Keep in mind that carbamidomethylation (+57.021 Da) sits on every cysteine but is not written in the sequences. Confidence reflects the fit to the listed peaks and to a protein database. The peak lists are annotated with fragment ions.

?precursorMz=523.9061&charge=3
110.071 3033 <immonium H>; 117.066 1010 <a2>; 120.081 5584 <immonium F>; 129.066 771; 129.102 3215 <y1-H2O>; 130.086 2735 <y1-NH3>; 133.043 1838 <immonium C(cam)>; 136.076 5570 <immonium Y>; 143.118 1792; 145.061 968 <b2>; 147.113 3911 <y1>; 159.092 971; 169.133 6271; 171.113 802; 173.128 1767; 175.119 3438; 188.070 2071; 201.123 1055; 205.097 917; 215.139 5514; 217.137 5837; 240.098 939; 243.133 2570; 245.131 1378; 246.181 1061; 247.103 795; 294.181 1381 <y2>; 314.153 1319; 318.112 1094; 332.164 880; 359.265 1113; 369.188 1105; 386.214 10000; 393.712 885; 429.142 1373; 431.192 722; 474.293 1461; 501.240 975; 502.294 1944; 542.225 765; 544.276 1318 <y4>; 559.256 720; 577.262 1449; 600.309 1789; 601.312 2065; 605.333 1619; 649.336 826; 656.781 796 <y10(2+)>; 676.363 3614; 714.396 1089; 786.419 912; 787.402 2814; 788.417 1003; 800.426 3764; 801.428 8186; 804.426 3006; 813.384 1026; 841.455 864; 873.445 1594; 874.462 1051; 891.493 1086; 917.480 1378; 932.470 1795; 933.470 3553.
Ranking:
* SGLCNEDHLSYFK [likely, 80%]
Precursor neutral mass: 1568.696 Da

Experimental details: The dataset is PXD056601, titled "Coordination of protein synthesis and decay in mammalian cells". The sample was obtained from Mus musculus. The sample was digested using trypsin. The instrument in this experiment was Orbitrap Exploris 480; ions were fragmented by HCD.